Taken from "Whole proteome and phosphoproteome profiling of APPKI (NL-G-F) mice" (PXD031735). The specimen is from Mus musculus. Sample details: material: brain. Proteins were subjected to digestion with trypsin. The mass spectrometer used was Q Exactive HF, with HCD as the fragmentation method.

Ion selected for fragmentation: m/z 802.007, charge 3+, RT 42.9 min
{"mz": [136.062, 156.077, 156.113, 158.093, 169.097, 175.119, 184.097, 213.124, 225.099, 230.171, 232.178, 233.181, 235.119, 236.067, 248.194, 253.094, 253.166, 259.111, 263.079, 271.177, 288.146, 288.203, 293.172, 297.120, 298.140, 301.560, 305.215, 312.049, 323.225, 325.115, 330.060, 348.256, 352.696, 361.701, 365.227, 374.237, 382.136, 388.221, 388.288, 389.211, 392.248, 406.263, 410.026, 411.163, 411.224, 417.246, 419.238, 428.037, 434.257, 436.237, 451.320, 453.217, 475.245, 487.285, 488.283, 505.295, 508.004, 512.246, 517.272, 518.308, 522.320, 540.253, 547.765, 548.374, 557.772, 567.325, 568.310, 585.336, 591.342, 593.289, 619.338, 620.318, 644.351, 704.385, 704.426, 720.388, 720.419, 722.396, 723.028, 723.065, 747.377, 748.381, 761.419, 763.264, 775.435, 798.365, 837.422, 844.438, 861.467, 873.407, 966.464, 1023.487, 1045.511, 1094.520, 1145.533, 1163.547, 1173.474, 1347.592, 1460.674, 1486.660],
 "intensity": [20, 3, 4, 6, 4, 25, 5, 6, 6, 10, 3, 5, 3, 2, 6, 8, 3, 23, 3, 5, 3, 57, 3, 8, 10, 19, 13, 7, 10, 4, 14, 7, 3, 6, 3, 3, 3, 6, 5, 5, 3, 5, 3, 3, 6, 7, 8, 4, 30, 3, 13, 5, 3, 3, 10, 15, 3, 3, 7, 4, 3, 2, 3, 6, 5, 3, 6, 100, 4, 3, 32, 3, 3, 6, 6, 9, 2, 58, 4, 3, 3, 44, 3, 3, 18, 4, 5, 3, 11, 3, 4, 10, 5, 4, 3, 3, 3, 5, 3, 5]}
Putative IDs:
* (tmtpro)-EANELS(ph)DS(ph)AGEDHPAELR [0.99]
Formula: C86[13C]7H149N25[15N]2O43P2 | Theoretical neutral mass: 2402.9953 Da | Bond coverage: 15 of 17 | Species: Mus musculus | Observed mass: 2402.999 Da
Identified fragments: y1 (175.119) | y2 (288.203) | y3 (417.246) | y4 (488.283) | y5 (585.336) | y5++ (293.172) | y6 (722.396) | y6++ (361.701) | y7 (837.422) | y8 (966.464) | y9 (1023.487) | y9++ (512.246) | y10 (1094.520) | y10++ (547.765) | b1 (434.257) | b2 (505.295) | b3 (619.338) | b4 (748.381) | b5 (861.467) | y1-NH3 (158.093) | y2-NH3 (271.177) | y5-H2O (567.325) | y5-NH3 (568.310) | y6-H2O (704.385) | y6-H2O++ (352.696) | y11-H3PO4 (1163.547) | b2-H2O (487.285) | b5-NH3 (844.438) | b7-H3PO4 (1045.511) | a1 (406.263) | a3 (591.342) | a4 (720.388) | internal-PA (169.097) | internal-DH-CO (225.099) | internal-HP (235.119) | internal-DH (253.094) | internal-PAE (298.140) | internal-EDH (382.136) | internal-PAEL (411.224) | tag ion (305.215)